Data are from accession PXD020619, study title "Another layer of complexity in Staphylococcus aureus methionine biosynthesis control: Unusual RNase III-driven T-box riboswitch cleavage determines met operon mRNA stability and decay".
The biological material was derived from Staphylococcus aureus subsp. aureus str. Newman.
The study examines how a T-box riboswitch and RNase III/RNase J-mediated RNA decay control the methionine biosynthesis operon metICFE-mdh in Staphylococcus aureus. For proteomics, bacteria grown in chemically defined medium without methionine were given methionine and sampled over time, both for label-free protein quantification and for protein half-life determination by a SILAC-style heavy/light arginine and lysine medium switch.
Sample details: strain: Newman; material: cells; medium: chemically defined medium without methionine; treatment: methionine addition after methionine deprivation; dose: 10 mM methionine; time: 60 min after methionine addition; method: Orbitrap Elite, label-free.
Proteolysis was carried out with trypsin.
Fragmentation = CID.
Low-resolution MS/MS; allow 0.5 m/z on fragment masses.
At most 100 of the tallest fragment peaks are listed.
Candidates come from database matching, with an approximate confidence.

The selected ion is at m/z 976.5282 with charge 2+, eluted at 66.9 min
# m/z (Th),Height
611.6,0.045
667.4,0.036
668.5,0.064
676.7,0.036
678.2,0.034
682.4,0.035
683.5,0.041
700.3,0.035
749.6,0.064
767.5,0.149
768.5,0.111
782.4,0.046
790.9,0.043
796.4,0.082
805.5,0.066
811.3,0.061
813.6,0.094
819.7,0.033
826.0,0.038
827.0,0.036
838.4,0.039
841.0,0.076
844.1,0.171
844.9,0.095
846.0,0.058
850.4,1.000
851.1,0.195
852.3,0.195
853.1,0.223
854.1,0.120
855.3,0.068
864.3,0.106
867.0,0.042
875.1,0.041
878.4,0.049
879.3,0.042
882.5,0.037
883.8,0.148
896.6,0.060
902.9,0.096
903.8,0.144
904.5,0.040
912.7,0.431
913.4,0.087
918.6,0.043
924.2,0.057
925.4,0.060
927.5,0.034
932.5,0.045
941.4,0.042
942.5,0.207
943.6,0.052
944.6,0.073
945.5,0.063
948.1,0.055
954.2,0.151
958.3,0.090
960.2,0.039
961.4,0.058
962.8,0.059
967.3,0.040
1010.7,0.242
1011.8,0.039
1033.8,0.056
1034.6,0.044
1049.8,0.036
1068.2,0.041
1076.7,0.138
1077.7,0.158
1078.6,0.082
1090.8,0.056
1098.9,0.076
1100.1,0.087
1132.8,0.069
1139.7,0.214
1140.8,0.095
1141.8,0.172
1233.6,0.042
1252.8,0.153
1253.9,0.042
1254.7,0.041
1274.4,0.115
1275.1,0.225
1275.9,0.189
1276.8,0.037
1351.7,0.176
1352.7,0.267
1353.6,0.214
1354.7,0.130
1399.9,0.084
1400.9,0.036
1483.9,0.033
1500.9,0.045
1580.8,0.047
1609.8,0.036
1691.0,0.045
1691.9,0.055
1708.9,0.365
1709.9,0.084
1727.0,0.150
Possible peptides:
1) (cam)-APPETFIEPNKINTVPK 0.70
2) something else 0.30
Precursor neutral mass: 1951.042 Da
Peak assignments: 912.7 -> y16++, 1708.9 -> b15, 1010.7 -> y9, 1139.7 -> y10, 942.5 -> b8, 1252.8 -> y11, 1727.0 -> y15, 864.3 -> y15++, 1140.8 -> y10 isotope, 1399.9 -> y12, 796.4 -> b7-NH3 or b14-H2O++, 896.6 -> y8-NH3, 1691.9 -> b15-NH3, 943.6 -> b8 isotope, 1500.9 -> y13, 1691.0 -> b15-H2O, 1253.9 -> y11 isotope, 1011.8 -> y9 isotope, 1400.9 -> y12 isotope, 700.3 -> b6, 682.4 -> b6-H2O, 1483.9 -> y13-NH3